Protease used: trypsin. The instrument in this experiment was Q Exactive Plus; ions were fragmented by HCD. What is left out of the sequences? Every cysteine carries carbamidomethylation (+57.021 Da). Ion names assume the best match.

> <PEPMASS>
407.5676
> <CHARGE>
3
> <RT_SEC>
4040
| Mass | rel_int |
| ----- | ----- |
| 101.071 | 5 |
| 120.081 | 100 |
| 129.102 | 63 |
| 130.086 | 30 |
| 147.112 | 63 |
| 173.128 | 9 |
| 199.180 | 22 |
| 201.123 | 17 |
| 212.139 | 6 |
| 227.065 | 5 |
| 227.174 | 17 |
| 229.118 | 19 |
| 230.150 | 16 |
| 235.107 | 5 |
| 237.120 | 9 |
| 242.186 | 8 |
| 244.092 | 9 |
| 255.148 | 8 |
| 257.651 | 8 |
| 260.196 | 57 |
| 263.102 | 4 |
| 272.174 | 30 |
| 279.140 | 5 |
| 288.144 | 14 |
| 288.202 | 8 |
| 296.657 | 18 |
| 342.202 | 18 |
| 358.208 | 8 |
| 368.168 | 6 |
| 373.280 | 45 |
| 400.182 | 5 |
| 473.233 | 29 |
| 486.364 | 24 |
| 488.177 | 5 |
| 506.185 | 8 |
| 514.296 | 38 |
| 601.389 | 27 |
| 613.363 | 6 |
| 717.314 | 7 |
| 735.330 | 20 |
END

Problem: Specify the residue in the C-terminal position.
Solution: Lysine, K.

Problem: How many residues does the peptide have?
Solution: Peptide length = 10 residues.

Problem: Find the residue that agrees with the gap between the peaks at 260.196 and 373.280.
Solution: Gap: 113.084 | Match: leucine or isoleucine (L/I) | Residue mass: 113.084

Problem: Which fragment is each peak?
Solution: 147.112 (y1 +K); 260.196 (y2 +L); 373.280 (y3 +L); 486.364 (y4 +I); 601.389 (y5 +D); 230.150 (b2 +TK); 358.208 (b3 +Q); 473.233 (b4 +D); 237.120 (b4^2); 735.330 (b6 +FD); 368.168 (b6^2); 129.102 (y1-18); 130.086 (y1-17); 242.186 (y2-18); 212.139 (b2-18); 717.314 (b6-18); 199.180 (int IL-28); 201.123 (int DI-28); 227.174 (int IL); 229.118 (int DI); 235.107 (int DF-28); 244.092 (int QD); 263.102 (int DF); 342.202 (int DIL); 506.185 (int QDFD); 101.071 (imm(Q)); 120.081 (imm(F))

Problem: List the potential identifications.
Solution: TKQDFDILLK [almost certain, 99%]

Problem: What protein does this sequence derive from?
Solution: Thioredoxin domain-containing protein (AXG93_1976s1300, A0A176VDH3), residues 220 to 229 (other genes whose proteins hold it: 1).

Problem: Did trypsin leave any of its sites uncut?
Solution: It contains 1, located after K2.

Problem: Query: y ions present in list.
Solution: y1, y2, y3, y4 and y5.

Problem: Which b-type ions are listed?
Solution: b2, b3, b4 and b6.